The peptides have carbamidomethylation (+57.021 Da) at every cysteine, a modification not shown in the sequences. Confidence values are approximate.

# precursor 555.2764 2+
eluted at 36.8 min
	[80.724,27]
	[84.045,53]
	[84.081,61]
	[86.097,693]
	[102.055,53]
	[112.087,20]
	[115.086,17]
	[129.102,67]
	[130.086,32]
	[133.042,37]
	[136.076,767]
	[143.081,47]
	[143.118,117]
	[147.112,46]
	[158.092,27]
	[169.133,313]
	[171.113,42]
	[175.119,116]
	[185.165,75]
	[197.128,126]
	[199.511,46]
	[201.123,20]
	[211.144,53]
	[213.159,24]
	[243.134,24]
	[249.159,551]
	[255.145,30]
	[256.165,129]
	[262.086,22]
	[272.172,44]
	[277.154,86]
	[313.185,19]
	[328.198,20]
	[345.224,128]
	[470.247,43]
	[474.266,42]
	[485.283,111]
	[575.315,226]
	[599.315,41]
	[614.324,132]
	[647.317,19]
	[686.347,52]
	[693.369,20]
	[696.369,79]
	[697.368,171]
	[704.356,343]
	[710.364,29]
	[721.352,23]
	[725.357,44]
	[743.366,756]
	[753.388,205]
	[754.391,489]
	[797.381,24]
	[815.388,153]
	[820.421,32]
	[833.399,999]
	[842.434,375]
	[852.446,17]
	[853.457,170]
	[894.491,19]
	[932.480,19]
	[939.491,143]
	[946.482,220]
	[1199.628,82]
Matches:
  YLEETEGLR	99%
PTMs: none
Molecular formula: C48H76N12O18
Matched intensity: 51%
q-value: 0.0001
Fragment ions: 84.05 imm. E-H2O; 86.10 imm. L/I; 102.06 imm. E; 112.09 imm. R-NH3; 136.08 imm. Y; 158.09 y1-NH3; 175.12 y1; 243.13 internal LE; 249.16 a2; 277.15 b2; 328.20 y3-NH3; 345.22 y3; 474.27 y4; 575.32 y5; 686.35 y6-H2O; 704.36 y6; 815.39 y7-H2O; 833.40 y7; 946.48 y8
Another precursor seems to contribute: GIPVEEVNPR/2 at m/z 555.30, with 171.11 b2; 272.17 y2; 485.28 y4; 614.32 y5; 743.37 y6; 842.43 y7; 939.49 y8

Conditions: Sample organism: Schistosoma mansoni. Enzymatic digestion was performed using trypsin. Tandem mass spectra were obtained on Q Exactive HF.